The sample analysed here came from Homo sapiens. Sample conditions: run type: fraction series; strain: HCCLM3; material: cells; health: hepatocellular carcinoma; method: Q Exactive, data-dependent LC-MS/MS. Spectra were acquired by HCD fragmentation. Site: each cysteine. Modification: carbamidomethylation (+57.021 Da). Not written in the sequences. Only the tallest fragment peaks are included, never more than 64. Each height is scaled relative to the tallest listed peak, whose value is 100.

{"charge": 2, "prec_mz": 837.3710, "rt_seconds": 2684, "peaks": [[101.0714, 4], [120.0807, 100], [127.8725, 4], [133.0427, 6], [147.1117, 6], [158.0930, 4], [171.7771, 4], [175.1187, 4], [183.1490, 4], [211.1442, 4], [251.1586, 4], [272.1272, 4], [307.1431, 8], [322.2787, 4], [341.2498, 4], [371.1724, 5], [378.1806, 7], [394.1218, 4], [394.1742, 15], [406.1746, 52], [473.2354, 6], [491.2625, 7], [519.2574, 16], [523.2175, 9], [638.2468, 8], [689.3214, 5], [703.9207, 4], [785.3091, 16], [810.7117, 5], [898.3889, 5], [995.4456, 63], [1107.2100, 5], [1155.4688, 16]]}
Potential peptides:
* (pyro)-QFFLCPLFDESCK | near certain
Mods: cyclisation to pyroglutamate on the N-terminus
Chemical formula: C77H108N16O22S2
Theoretical neutral mass: 1672.7266 Da
Error: +0.5 ppm
Intensity explained: 87%
Bonds covered: 10 of 12
Residues whose order the peaks leave open: Q1-F3
Peak identities: {"Imm-Q": 101.0714, "Imm-F": 120.0807, "Imm-C(cam)": 133.0427, "y1": 147.1117, "internal-PL-CO": 183.1490, "internal-PL": 211.1442, "y2": 307.1431, "internal-LCP": 371.1724, "a3": 378.1806, "y3": 394.1742, "b3": 406.1746, "internal-PLFD": 473.2354, "a4": 491.2625, "b4": 519.2574, "y4": 523.2175, "y5": 638.2468, "y6": 785.3091, "y7": 898.3889, "y8": 995.4456, "y9": 1155.4688}